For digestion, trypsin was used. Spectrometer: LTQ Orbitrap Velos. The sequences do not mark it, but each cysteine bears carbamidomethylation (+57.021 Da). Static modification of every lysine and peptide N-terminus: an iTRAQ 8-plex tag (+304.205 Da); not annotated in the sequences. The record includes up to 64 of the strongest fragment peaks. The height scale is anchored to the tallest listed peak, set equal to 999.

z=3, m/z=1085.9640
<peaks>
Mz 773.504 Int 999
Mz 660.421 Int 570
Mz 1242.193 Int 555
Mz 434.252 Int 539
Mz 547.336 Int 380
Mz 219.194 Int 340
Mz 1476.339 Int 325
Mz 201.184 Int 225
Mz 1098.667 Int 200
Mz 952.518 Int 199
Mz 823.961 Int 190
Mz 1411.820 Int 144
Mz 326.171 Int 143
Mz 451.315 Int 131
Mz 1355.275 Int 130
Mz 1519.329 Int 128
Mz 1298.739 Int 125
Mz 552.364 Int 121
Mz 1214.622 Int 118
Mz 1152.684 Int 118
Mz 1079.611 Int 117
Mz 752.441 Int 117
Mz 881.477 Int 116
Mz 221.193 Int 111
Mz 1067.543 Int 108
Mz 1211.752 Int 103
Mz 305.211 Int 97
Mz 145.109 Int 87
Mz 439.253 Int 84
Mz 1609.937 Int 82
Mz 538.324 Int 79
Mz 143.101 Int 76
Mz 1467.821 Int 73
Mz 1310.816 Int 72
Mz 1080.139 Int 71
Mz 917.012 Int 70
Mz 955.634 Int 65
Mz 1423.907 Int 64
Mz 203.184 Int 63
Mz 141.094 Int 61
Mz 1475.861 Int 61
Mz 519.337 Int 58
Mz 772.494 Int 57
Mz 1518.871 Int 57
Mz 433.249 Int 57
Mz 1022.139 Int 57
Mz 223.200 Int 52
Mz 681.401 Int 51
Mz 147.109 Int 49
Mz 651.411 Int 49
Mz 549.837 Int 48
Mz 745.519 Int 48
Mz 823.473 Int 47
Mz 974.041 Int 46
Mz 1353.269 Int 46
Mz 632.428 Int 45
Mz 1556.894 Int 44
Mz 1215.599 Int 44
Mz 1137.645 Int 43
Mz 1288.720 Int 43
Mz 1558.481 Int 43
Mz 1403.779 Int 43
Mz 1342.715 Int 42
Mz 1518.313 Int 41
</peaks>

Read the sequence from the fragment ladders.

Precursor m/z 1085.9640 at 3+ works out to 3254.870 Da neutral mass.

The y-ion series, read from the C-terminus, with a start of 19.018 (water plus a proton):
y1 451.315: +432.297 = K(+304.21)
y2 552.364: +101.049 = T
y3 681.401: +129.037 = E
y4 752.441: +71.040 = A
y5 881.477: +129.036 = E
y6 952.518: +71.041 = A
y7 1067.543: +115.025 = D
y8 1214.622: +147.079 = F
Last y ion to MH+: 2041.26 = an unread stretch

b ions, from the N-terminus, starting at a proton (1.007):
b1 434.252: +433.245 = E with the terminal +304.21
b2 547.336: +113.084 = L/I
b3 660.421: +113.085 = L/I
b4 773.504: +113.083 = L/I
b? 1098.667: +325.163 = an unread stretch
b? 1211.752: +113.085 = L/I
b? 1310.816: +99.064 = V
b? 1423.907: +113.091 = L/I

The complement of y 1214.622 lies 618.36 from b 1423.907: an unread stretch

Combined: ELLL[gap 325.163]LVL[gap 618.36]FDAEAETK. These steps give only the mass of each gap. I and L are not distinguished.

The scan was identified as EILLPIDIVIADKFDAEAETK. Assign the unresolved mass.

Gap 325.163 -> PID (325.164)
Gap 618.36 -> ADK(itraq8) (618.364)
Calculated mass 3254.878 Da; observed 3254.870 Da.

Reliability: 99%
Interpreted peaks:
  773.504 b4
  660.421 b3
  1242.193 y17^2
  434.252 b1
  547.336 b2
  1098.667 b7
  952.518 y6
  823.961 y9^2
  1411.820 y20^2
  326.171 int PID
  451.315 y1
  1355.275 y19^2
  1298.739 y18^2
  552.364 y2
  1214.622 y8
  1152.684 b15^2
  1079.611 y14^2
  752.441 y4
  881.477 y5
  1067.543 y7
  1211.752 b8
  305.211 tag ion
  439.253 int LPID
  538.324 int PIDIV
  1310.816 b9
  1423.907 b10
  519.337 a2
  681.401 y3
  632.428 a3